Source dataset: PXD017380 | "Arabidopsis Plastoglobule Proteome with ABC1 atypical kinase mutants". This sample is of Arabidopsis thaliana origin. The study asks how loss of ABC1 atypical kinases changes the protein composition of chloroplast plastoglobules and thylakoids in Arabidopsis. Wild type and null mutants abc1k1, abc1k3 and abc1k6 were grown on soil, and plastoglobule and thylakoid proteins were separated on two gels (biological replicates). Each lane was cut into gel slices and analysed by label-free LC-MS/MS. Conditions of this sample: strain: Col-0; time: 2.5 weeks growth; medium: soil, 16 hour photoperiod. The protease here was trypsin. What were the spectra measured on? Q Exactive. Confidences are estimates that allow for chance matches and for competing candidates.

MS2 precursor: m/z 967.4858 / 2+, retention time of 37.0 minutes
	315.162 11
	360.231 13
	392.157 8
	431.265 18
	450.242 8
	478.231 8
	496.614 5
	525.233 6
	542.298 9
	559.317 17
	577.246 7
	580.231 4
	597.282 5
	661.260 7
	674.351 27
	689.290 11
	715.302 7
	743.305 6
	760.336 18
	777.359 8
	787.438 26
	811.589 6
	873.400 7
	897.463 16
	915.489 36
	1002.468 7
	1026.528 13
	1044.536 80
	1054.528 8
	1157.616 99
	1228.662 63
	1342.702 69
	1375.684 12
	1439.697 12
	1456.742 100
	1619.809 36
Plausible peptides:
- VTNYNNALEQLDQAVNK (0.99)
Mods: none | Calculated mass: 1932.9541 Da | Mass error: +1.5 ppm | Bond coverage: 12 of 16 | Measured neutral mass: 1932.957 Da
Interpreted peaks: 360.231: y3+, 431.265: y4+, 559.317: y5+, 674.351: y6+, 787.438: y7+, 915.489: y8+, 1044.536: y9+, 1157.616: y10+, 1228.662: y11+, 1342.702: y12+, 1456.742: y13+, 1619.809: y14+, 315.162: b3+, 478.231: b4+, 777.359: b7+, 542.298: y5-NH3+, 897.463: y8-H2O+, 1026.528: y9-H2O+, 1439.697: y13-NH3+, 689.290: b6-NH3+, 760.336: b7-NH3+, 873.400: b8-NH3+, 1002.468: b9-NH3+, 392.157: NYN internal